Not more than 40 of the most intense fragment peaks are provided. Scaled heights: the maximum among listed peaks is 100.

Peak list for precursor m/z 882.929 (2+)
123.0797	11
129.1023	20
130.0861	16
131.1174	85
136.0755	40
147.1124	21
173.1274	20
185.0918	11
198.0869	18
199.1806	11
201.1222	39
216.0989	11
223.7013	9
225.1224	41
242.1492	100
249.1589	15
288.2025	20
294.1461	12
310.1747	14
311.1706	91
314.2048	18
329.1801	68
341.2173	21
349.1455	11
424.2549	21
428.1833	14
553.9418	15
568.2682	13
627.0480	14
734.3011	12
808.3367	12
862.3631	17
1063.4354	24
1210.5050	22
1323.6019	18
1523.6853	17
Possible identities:
* LQSILFSNYMEEYK (99%)
Calculated monoisotopic mass: 1763.8440 Da
Share of listed intensity explained: 67%
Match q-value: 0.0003
Source protein: Histone-lysine N-methyltransferase, H3 lysine-79 specific (DOT1, Q04089)
Residues: 239-252
Taxon: Saccharomyces cerevisiae
Measured neutral mass: 1763.843 Da
Explained peaks: 147.1124 (y1), 310.1747 (y2), 862.3631 (y6), 1063.4354 (y8), 1210.5050 (y9), 1323.6019 (y10), 242.1492 (b2), 329.1801 (b3), 129.1023 (y1-H2O), 130.0861 (y1-NH3), 225.1224 (b2-NH3), 311.1706 (b3-H2O), 424.2549 (b4-H2O), 173.1274 (int SI-CO), 198.0869 (int QS-H2O), 201.1222 (int SI), 216.0989 (int QS), 314.2048 (int SIL), 136.0755 (immonium Y)

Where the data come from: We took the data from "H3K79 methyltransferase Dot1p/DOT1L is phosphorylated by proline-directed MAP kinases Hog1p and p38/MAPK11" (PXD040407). The material is from Saccharomyces cerevisiae. Sample conditions: material: purified Dot1p protein (gel band). Proteins were digested with trypsin. The measurements were made on Q Exactive HF.